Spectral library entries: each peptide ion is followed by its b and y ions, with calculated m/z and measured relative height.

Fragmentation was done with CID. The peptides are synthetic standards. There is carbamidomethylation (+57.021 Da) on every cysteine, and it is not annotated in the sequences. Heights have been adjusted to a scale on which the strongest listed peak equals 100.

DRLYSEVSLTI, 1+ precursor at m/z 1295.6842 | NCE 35
385.2194	3	b(3)
532.3341	5	y(5)
548.2827	8	b(4)
635.3148	11	b(5)
661.3767	3	y(6)
748.4087	17	y(7)
764.3574	49	b(6)
863.4258	9	b(7)
911.4720	4	y(8)
950.4578	11	b(8)
1024.5562	4	y(9)
1063.5419	12	b(9)
1164.5895	64	b(10)
1180.6572	100	y(10)

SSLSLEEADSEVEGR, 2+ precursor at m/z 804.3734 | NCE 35
232.1404	8	y(2)
288.1554	2	b(3)
361.1830	33	y(3)
375.1874	6	b(4)
460.2514	37	y(4)
488.2715	8	b(5)
560.7413	1	y(10)^2
589.2940	24	y(5)
617.3141	16	b(6)
660.7993	6	y(12)^2
676.3260	51	y(6)
746.3567	16	b(7)
760.8574	3	y(14)^2
791.3530	77	y(7)
817.3938	9	b(8)
862.3901	76	y(8)
932.4207	27	b(9)
991.4327	92	y(9)
1019.4528	12	b(10)
1120.4753	100	y(10)
1148.4954	16	b(11)
1233.5593	26	y(11)
1247.5637	28	b(12)
1320.5914	22	y(12)
1376.6063	27	b(13)
1433.6754	5	y(13)

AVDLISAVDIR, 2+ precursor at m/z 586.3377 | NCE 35
171.1128	3	b(2)
175.1190	1	y(1)
286.1397	14	b(3)
287.1714	3	y(5)^2
288.2030	14	y(2)
330.6874	1	y(6)^2
387.2294	3	y(7)^2
399.2238	24	b(4)
403.2299	28	y(3)
443.7715	4	y(8)^2
501.2849	14	y(9)^2
502.2984	34	y(4)
512.3079	73	b(5)
550.8192	51	y(10)^2
573.3355	33	y(5)
599.3399	15	b(6)
660.3675	100	y(6)
670.3770	23	b(7)
769.4454	27	b(8)
773.4516	44	y(7)
884.4724	14	b(9)
886.5356	9	y(8)
997.5565	6	b(10)
1001.5626	16	y(9)

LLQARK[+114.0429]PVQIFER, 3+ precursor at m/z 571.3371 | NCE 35
175.1190	3	y(1)
226.1186	1	y(3)^2
227.1754	11	b(2)
282.6606	1	y(4)^2
304.1616	2	y(2)
355.2340	6	b(3)
412.7587	7	b(6)^2
426.2711	3	b(4)
444.7505	10	y(7)^2
451.2299	10	y(3)
461.2851	5	b(7)^2
510.8193	15	b(8)^2
564.3140	19	y(4)
565.8195	11	y(8)^2
582.3722	4	b(5)
631.3906	6	b(10)^2
643.8701	17	y(9)^2
679.3886	41	y(10)^2
692.3726	24	y(5)
704.9248	2	b(11)^2
743.4178	100	y(11)^2
769.4461	5	b(12)^2
791.4410	5	y(6)
799.9599	17	y(12)^2
824.5101	7	b(6)
888.4938	9	y(7)

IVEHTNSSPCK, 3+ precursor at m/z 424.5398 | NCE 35
147.1128	2	y(1)
202.6017	2	y(3)^2
213.1598	16	b(2)
246.1178	2	y(4)^2
290.6581	3	b(5)^2
307.1435	2	y(2)
342.2024	1	b(3)
346.6552	15	y(6)^2
347.6796	5	b(6)^2
391.1956	9	b(7)^2
397.1791	7	y(7)^2
404.1962	69	y(3)
434.7116	2	b(8)^2
465.7085	7	y(8)^2
479.2613	5	b(4)
483.2380	2	b(9)^2
491.2282	12	y(4)
530.2299	100	y(9)^2
563.2533	3	b(10)^2
578.2603	9	y(5)
579.7640	36	y(10)^2
580.3090	27	b(5)
692.3032	1	y(6)
694.3519	2	b(6)
781.3839	1	b(7)

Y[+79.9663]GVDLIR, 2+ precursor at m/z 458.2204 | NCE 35
175.1190	35	y(1)
288.2030	68	y(2)
301.0584	11	b(2)
400.1268	37	b(3)
401.2871	36	y(3)
515.1537	21	b(4)
516.3140	100	y(4)
615.3824	14	y(5)
628.2378	37	b(5)
672.4039	6	y(6)
741.3219	47	b(6)

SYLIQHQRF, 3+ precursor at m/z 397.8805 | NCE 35
166.0863	2	y(1)
251.1026	11	b(2)
358.1854	2	y(5)^2
364.1867	2	b(3)
414.7274	10	y(6)^2
471.2694	100	y(7)^2
513.7776	1	b(8)^2
552.8011	3	y(8)^2

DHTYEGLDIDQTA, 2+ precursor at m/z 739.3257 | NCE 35
253.0931	1	b(2)
319.1612	3	y(3)
434.1881	8	y(4)
517.2042	5	b(4)
522.7353	2	b(9)^2
547.2722	5	y(5)
580.2487	5	b(10)^2
644.2780	24	b(11)^2
646.2467	11	b(5)
662.2991	20	y(6)
681.8123	4	y(12)^2
694.8019	100	b(12)^2
703.2682	10	b(6)
775.3832	2	y(7)
816.3522	37	b(7)
832.4047	8	y(8)
931.3792	15	b(8)
961.4473	4	y(9)
1044.4633	40	b(9)
1124.5106	1	y(10)
1159.4902	9	b(10)
1287.5488	20	b(11)